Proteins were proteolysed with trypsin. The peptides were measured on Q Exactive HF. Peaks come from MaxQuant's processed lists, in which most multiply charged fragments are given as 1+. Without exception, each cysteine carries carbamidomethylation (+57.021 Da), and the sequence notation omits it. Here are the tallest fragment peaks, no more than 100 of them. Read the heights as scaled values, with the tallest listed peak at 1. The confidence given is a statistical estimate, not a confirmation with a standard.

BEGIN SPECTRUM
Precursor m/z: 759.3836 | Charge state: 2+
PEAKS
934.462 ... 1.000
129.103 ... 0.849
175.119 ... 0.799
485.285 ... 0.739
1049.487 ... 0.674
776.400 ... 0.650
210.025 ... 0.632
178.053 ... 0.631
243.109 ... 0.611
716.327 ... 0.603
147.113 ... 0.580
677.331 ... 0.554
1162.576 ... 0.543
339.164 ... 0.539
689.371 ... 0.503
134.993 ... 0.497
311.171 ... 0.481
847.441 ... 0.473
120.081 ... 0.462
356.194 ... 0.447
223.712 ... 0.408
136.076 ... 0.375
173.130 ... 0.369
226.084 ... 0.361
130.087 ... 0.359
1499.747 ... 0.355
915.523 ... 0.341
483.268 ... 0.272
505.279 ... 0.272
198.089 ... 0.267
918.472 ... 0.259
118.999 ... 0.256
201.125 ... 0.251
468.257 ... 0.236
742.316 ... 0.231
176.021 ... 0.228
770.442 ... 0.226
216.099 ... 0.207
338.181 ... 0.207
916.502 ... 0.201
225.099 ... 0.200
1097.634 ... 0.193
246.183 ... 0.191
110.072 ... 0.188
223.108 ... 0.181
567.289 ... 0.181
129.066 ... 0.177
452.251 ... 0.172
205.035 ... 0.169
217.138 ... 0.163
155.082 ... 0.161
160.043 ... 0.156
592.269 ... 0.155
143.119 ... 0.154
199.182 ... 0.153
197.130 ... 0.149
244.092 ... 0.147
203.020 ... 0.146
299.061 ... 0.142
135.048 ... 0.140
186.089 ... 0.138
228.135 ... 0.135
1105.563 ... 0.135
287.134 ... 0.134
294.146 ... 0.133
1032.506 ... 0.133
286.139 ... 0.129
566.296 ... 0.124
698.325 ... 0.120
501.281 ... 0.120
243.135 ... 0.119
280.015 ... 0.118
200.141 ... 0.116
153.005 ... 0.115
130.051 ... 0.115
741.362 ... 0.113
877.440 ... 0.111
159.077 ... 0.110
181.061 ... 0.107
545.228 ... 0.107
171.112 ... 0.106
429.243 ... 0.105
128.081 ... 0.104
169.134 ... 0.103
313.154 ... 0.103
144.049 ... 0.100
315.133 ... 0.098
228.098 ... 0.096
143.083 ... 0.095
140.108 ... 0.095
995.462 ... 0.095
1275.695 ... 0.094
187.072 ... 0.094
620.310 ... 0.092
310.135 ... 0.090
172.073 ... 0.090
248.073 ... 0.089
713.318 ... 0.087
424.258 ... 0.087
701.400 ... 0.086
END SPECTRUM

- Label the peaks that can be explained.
  * 147.113 = y1+
* 246.183 = y2+
* 505.279 = y4+
* 620.310 = y5+
* 677.331 = y6+
* 877.440 = y8+
* 934.462 = y9+
* 1049.487 = y10+
* 1162.576 = y11+
* 243.109 = b2+
* 356.194 = b3+
* 129.103 = y1-H2O+
* 130.087 = y1-NH3+
* 225.099 = b2-H2O+
* 226.084 = b2-NH3+
* 338.181 = b3-H2O+
* 339.164 = b3-NH3+
* 452.251 = b4-NH3+
* 566.296 = b5-H2O+
* 995.462 = b10-H2O+
* 286.139 = internal LDG

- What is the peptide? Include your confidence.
  * QNLLDGSLGDCVVK, 0.99